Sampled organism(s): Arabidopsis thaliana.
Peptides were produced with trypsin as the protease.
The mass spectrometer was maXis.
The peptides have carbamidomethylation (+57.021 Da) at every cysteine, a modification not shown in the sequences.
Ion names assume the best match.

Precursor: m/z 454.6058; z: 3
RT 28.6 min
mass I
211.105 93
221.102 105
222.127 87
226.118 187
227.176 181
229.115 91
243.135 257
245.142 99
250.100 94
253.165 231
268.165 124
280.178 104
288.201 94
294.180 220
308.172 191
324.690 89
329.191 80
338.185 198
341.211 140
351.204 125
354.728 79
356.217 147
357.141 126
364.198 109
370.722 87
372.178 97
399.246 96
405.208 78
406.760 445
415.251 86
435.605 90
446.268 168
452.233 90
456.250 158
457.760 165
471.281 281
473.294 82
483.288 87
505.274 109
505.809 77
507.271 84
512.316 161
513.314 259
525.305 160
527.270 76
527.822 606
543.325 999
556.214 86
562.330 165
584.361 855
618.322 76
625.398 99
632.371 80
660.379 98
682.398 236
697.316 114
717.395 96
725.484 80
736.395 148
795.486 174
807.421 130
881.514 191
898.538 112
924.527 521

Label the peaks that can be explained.
* 446.268 = y(4)
* 543.325 = y(5)
* 406.760 = y(7)++
* 471.281 = y(8)++
* 527.822 = y(9)++
* 584.361 = y(10)++
* 308.172 = b(3)
* 525.305 = y(5)-H2O
* 682.398 = y(6)-NH3
* 341.211 = y(6)-H2O++
* 795.486 = y(7)-NH3
* 924.527 = y(8)-NH3
* 898.538 = b(8)-H2O
* 280.178 = a(3)
* 227.176 = int(II)
* 243.135 = int(IE)
* 268.165 = int(PGI)
* 356.217 = int(IIE)
* 512.316 = int(IEIR)

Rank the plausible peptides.
GHIIEIRPGITR - very high

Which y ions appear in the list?
y4, y5, y7, y8, y9 and y10.

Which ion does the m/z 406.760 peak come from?
The identity of the m/z 406.760 peak is y(7)++: the last 7 residues (IRPGITR), charge 2+.